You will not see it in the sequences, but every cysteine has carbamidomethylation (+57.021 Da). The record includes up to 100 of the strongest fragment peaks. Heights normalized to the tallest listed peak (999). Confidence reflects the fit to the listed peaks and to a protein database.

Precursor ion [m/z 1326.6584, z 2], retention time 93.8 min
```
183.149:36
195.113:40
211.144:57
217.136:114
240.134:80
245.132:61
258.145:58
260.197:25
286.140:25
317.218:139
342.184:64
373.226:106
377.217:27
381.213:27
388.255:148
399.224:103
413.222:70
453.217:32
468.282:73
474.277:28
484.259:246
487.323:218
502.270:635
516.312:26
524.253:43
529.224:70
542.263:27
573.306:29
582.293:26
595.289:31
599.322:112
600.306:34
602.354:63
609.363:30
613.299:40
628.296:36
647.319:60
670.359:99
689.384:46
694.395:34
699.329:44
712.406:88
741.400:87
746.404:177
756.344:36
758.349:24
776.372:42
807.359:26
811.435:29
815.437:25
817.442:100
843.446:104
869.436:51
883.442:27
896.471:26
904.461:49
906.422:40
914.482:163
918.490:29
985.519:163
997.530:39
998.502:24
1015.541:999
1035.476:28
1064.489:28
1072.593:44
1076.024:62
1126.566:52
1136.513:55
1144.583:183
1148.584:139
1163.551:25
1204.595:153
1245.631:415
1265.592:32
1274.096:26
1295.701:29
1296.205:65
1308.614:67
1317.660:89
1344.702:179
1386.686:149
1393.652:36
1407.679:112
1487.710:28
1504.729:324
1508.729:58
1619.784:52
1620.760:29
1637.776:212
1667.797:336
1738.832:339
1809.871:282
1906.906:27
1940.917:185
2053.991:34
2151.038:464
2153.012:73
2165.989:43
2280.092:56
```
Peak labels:
260.197	y2 +IK
317.218	y3 +G
388.255	y4 +A
487.323	y5 +V
602.354	y6 +D
689.384	y7 +S
746.404	y8 +G
817.442	y9 +A
918.490	y10 +T
1015.541	y11 +P
1144.583	y12 +E
1245.631	y13 +T
1344.702	y14 +V
1504.729	y15 +C
1667.797	y16 +Y
1738.832	y17 +A
1809.871	y18 +A
1940.917	y19 +M
2053.991	y20 +I
2151.038	y21 +P
1076.024	y21++
2280.092	y22 +E
1204.595	y23++ +K
245.132	b2 +MI
373.226	b3 +K
502.270	b4 +E
599.322	b5 +P
712.406	b6 +I
843.446	b7 +M
914.482	b8 +A
985.519	b9 +A
1148.584	b10 +Y
1308.614	b11 +C
1407.679	b12 +V
1508.729	b13 +T
1637.776	b14 +E
1906.906	b17 +PTA
2165.989	b20 +GSD
997.530	y11-H2O
1126.566	y12-H2O
1487.710	y15-NH3
484.259	b4-H2O
582.293	b5-NH3
694.395	b6-H2O
896.471	b8-H2O
1620.760	b14-NH3
217.136	a2
474.277	a4
1317.660	parent-H2O++
183.149	internal-PI-CO
211.144	internal-PI
240.134	internal-KE-H2O
258.145	internal-KE
286.140	internal-DVA
342.184	internal-PIM
413.222	internal-PIMA
468.282	internal-IKEP
529.224	internal-PTAGSD
647.319	internal-PIMAAY
Assignment: MIKEPIMAAYCVTEPTAGSDVAGIK
Conf.: confident
Elemental formula: C115H190N28O37S3 | Theoretical neutral mass: 2651.3009 Da | Mass error: +0.5 ppm | Bonds covered: 22 of 24 | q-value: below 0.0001 | Protein match: Medium-chain specific acyl-CoA dehydrogenase, mitochondrial (NEMVEDRAFT_v1g125111, A7SNP7) | Location: 118-142 | Protein's organism: Nematostella vectensis | Neutral mass: 2651.302 Da

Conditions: Sample species: Nematostella vectensis. Enzyme used for proteolysis: trypsin. Note that the data were acquired on Q Exactive with HCD fragmentation.